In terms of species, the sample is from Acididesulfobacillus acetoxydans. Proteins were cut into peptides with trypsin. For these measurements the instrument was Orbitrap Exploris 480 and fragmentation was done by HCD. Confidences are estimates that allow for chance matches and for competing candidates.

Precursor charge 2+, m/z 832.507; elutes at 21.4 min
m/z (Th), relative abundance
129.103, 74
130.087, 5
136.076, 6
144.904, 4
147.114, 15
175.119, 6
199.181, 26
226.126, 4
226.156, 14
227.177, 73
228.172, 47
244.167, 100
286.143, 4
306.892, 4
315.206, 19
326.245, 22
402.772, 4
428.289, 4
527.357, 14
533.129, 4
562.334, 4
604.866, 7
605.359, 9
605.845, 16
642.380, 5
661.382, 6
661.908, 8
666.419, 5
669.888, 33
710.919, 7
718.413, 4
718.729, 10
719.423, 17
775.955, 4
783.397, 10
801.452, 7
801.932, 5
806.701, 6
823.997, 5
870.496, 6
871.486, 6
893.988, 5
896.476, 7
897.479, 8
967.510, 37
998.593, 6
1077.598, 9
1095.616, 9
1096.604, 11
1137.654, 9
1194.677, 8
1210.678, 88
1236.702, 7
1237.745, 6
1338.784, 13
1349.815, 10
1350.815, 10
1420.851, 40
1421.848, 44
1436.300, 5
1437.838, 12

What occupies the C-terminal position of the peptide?
That is lysine (K).

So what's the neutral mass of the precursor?
Neutral mass: 1662.999 Da; formula: (m/z − 1.00728) × 2.

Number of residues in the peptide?
Residue count: 15.

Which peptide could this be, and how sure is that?
IIVKPDKIDDVLAPK - 0.99

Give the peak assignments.
y1-H2O: 129.103
y1-NH3: 130.087
y1: 147.114
a2: 199.181
y2-H2O: 226.156
b2: 227.177
internal VK: 228.172
y2: 244.167
y3: 315.206
b3: 326.245
y4: 428.289
y5: 527.357
y11^2: 605.845
y6: 642.380
y12-NH3^2: 661.382
b6: 666.419
y12^2: 669.888
b13^2: 710.919
y13^2: 719.423
y14^2: 775.955
p-NH3^2: 823.997
y8: 870.496
y9: 998.593
y10-H2O: 1095.616
y10-NH3: 1096.604
b10: 1137.654
y11: 1210.678
y12: 1338.784
b12: 1349.815
b12 isotope: 1350.815
b13: 1420.851
b13 isotope: 1421.848
y13: 1437.838